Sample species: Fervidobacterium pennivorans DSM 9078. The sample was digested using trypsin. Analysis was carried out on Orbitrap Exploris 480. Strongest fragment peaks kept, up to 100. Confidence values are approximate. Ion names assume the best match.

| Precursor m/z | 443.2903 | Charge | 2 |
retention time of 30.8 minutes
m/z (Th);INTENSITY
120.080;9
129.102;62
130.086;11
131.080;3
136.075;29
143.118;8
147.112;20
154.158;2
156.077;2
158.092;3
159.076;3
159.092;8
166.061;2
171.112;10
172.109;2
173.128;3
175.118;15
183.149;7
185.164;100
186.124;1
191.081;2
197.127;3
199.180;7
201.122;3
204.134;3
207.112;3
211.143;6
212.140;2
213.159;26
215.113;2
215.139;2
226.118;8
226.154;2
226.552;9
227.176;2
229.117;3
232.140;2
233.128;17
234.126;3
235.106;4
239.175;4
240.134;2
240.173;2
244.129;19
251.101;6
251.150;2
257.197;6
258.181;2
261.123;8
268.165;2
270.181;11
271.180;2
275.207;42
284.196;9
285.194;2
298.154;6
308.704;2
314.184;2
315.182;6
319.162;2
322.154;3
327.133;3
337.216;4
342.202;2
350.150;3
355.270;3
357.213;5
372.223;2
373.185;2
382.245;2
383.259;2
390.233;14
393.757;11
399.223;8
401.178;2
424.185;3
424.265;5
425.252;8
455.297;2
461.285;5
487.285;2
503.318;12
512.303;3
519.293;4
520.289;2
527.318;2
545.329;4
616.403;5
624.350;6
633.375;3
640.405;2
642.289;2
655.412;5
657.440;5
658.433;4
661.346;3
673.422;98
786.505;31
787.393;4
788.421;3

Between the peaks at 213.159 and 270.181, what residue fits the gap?
They sit 57.022 apart, and that matches glycine (G) (residue mass 57.021).

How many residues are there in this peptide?
Peptide length = 8 residues.

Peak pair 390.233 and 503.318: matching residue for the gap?
Peak-to-peak difference 113.085; matches leucine or isoleucine (L/I), residue mass 113.084.

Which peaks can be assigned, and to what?
147.112: y1 +K | 275.207: y2 +K | 390.233: y3 +D | 503.318: y4 +I | 616.403: y5 +L | 308.704: y5^2+ | 673.422: y6 +G | 337.216: y6^2+ | 786.505: y7 +L | 393.757: y7^2+ | 213.159: b2 +VL | 270.181: b3 +G | 129.102: y1-H2O | 130.086: y1-NH3 | 257.197: y2-H2O | 258.181: y2-NH3 | 372.223: y3-H2O | 655.412: y6-H2O | 185.164: a2 | 143.118: int(LG-CO) | 171.112: int(LG) | 199.180: int(LI-CO) | 201.122: int(ID-CO) | 227.176: int(LI) | 229.117: int(ID) | 244.129: int(DK) | 284.196: int(LGL) | 342.202: int(LID) | 357.213: int(IDK) | 399.223: int(GLID)

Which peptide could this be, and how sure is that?
VLGLIDKK
Confidence: high, 99%

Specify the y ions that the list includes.
y1, y2, y3, y4, y5, y6 and y7.

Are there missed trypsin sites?
1; cleavage was missed after K7.